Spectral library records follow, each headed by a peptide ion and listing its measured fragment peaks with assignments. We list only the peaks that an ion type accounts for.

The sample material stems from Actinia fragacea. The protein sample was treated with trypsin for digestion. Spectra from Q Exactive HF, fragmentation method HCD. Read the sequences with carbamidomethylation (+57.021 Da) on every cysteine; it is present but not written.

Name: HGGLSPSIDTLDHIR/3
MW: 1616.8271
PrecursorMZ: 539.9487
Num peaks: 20
110.071 85 H immonium
175.118 42 y1
195.087 31 b2
288.201 20 y2
316.149 38 internal-SID
330.164 17 internal-IDT
365.191 25 b4
413.200 16 internal-PSID
425.259 74 y3
434.212 49 b5-H2O
452.222 81 b5
618.295 66 b7-H2O
636.305 73 b7
653.369 39 y5
754.415 60 y6
851.432 17 y7-H2O
864.411 17 b9
869.443 100 y7
982.527 18 y8
1069.562 19 y9
Estimated confidence: high, 99%

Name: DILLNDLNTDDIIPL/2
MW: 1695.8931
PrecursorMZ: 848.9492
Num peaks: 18
201.122 2 a2
229.118 7 b2
229.154 100 y2
342.200 8 b3
342.238 3 y3
343.160 3 internal-LND
455.282 2 b4
456.243 3 internal-LLND
569.326 2 b5
667.326 3 b6-NH3
684.350 3 b6
780.408 2 b7-NH3
797.433 2 b7
1012.512 2 b9
1224.564 2 b11-H2O
1225.550 3 b11-NH3
1242.568 3 b11
1338.627 2 b12-NH3
Estimated confidence: high, 99%

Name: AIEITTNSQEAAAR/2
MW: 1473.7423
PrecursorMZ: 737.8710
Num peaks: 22
101.071 13 Q immonium
102.055 7 E immonium
157.133 58 a2
175.118 13 y1
185.128 58 b2
197.128 5 internal-IT-H2O
215.138 18 internal-IT
243.133 14 internal-IE
314.169 55 b3
317.192 7 y3
388.228 12 y4
427.255 5 b4
517.268 7 y5
645.328 6 y6
732.360 22 y7
846.402 36 y8
930.423 5 y9-NH3
947.448 48 y9
1031.471 10 y10-NH3
1048.497 100 y10
1161.580 31 y11
1290.626 24 y12
Estimated confidence: fairly high, 90%

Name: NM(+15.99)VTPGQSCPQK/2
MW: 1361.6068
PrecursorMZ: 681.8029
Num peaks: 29
129.102 24 y1-H2O
130.086 5 y1-NH3
147.112 7 y1
198.086 7 b2-CH4SO
201.123 6 internal-VT
219.115 4 internal-M(+15.99)V-CO
226.118 4 internal-PQ
245.058 10 b2-NH3
247.110 4 internal-M(+15.99)V
262.084 81 b2
283.138 7 internal-PGQ
297.154 11 b3-CH4SO
333.157 3 a3
344.126 4 b3-NH3
354.212 3 y3-H2O
361.151 25 b3
372.221 20 y3
398.202 5 b4-CH4SO
445.172 4 b4-NH3
451.209 4 y8 2+
462.198 15 b4
530.199 7 internal-PGQSC
532.252 7 y4
619.281 10 y5
804.359 6 y7
901.414 100 y8
1002.460 42 y9
1083.518 4 y10-H2O
1101.533 20 y10
Estimated confidence: fairly high, 90%

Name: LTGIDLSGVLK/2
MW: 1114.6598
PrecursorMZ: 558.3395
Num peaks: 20
129.103 35 y1-H2O
130.087 15 y1-NH3
147.113 27 y1
187.144 88 a2
197.129 17 b2-H2O
215.139 49 b2
244.129 15 internal-SGV
244.166 16 a3
254.150 40 b3-H2O
260.197 26 y2
272.161 15 b3
286.140 9 internal-GID
373.172 9 internal-DLSG
416.287 17 y4
503.319 32 y5
616.403 28 y6
731.429 76 y7
844.513 13 y8
901.534 100 y9
1002.583 37 y10
Estimated confidence: high, 99%